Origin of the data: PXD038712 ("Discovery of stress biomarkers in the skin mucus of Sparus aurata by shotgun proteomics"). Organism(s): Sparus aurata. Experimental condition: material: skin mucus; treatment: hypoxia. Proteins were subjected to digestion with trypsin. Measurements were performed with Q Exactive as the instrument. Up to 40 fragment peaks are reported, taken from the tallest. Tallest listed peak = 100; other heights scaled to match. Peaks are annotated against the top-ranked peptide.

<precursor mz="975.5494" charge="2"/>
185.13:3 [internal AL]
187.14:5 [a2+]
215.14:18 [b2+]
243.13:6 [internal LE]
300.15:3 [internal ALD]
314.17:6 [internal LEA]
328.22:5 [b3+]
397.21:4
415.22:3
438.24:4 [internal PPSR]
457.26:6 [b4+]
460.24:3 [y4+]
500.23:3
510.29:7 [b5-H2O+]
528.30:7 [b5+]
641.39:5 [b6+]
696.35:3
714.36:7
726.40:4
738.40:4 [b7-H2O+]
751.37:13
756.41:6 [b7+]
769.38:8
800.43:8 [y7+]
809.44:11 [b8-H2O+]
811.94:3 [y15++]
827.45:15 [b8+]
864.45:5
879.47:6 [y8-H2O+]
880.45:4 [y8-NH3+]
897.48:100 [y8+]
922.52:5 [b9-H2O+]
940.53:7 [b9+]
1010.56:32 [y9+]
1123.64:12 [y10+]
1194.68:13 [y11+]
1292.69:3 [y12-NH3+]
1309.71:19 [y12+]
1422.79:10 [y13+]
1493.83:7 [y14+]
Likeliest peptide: TLLEALDAILPPSRPTDK
How sure: firm, 99%
Mods: none; Error: +0.5 ppm; Intensity explained: 87%; Bonds covered: 11 of 17; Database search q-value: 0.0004; Protein: Elongation factor 1-alpha (LOC115578801, A0A671YTV1); Species: Sparus aurata